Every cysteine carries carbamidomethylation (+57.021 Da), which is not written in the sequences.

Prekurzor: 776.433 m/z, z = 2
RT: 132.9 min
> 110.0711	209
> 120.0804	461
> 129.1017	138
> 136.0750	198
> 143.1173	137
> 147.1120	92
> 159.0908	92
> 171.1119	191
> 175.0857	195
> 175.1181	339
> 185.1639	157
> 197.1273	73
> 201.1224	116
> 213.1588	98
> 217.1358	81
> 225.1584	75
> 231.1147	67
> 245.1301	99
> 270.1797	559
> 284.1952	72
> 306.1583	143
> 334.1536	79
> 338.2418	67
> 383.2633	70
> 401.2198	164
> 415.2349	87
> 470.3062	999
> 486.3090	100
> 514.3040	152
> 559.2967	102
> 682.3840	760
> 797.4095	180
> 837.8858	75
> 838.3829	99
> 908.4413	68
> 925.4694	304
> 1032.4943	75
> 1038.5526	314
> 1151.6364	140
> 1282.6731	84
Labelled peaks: 175.1181 = y1; 470.3062 = y4; 682.3840 = y6; 797.4095 = y7; 925.4694 = y8; 1038.5526 = y9; 1151.6364 = y10; 1282.6731 = y11; 171.1119 = b2; 270.1797 = b3; 401.2198 = b4; 514.3040 = b5; 908.4413 = y8-NH3; 143.1173 = a2; 486.3090 = a5; 185.1639 = int LV-CO; 197.1273 = int PV; 213.1588 = int LV; 217.1358 = int ML-CO; 231.1147 = int VM; 245.1301 = int ML
Potential peptides:
* GLVMLLQDPDPVVR - 99%
Calculated monoisotopic mass: 1550.8490 Da
Explained intensity: 67%
Bonds covered: 9 of 13
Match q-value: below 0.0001
Order not fixed by the main ion series: G1-L2, P9-D10, P11-V13

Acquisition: The sample under study is from Sparus aurata. Sample details: material: skin mucus; treatment: hypoxia. The protease used was trypsin. Source instrument: Q Exactive.